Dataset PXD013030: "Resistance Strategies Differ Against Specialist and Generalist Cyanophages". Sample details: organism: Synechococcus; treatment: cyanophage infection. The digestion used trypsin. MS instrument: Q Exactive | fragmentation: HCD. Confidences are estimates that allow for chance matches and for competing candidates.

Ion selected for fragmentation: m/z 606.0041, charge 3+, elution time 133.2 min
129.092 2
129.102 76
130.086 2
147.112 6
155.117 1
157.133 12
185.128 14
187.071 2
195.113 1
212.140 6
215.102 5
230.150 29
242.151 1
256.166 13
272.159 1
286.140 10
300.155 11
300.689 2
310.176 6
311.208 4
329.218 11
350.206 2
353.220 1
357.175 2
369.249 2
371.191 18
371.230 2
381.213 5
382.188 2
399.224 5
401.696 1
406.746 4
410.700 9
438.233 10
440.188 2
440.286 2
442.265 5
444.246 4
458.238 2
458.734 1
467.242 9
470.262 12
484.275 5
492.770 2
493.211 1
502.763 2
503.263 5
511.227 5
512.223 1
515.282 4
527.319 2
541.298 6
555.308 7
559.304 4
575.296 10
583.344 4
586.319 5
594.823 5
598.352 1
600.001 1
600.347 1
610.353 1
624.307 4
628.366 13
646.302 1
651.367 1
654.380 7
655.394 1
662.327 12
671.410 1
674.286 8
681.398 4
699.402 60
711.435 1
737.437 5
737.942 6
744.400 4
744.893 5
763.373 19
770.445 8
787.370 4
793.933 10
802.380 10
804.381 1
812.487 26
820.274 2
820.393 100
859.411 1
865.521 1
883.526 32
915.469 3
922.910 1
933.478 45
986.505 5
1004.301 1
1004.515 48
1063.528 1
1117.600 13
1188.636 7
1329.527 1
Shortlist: {"TKVDALAIAIGTSHGAYK": "99%"}
Modifications: none
Formula: C81H134N22O25
Mass error: +0.8 ppm
Intensity explained: 85%
Backbone bonds with an ion: 16 of 17
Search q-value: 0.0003
Order not shown by the fragments: T1-K2
Peaks accounted for:
129.10 → y1-H2O+
130.09 → y1-NH3+
147.11 → y1+
157.13 → internal AL-CO
185.13 → internal AL
187.07 → internal DA
212.14 → b2-H2O+
215.10 → internal VD
230.15 → b2+
242.15 → internal AIG
256.17 → internal ALA
272.16 → internal IGT
286.14 → internal VDA
300.16 → internal DAL
310.18 → y2+
311.21 → b3-H2O+
329.22 → b3+
350.21 → b7++
369.25 → internal ALAI
371.19 → internal DALA
381.21 → y3+
382.19 → y7++
399.22 → internal VDAL
401.70 → y8-H2O++
406.75 → b8++
410.70 → y8++
438.23 → y4+
442.27 → b9++
444.25 → b4+
458.24 → y9-H2O++
458.73 → y9-NH3++
467.24 → y9++
502.76 → y10++
515.28 → b5+
527.32 → b11++
559.30 → y11++
575.30 → y5+
594.82 → y12++
600.00 → precursor-H2O+++
610.35 → b6-H2O+
628.37 → b6+
651.37 → y13++
662.33 → y6+
671.41 → a7+
681.40 → b7-H2O+
699.40 → b7+
744.40 → y15++
744.89 → y15++ 13C
763.37 → y7+
793.93 → y16++
802.38 → y8-H2O+
812.49 → b8+
820.39 → y8+
865.52 → b9-H2O+
883.53 → b9+
915.47 → y9-H2O+
933.48 → y9+
986.51 → y10-H2O+
1004.52 → y10+
1117.60 → y11+
1188.64 → y12+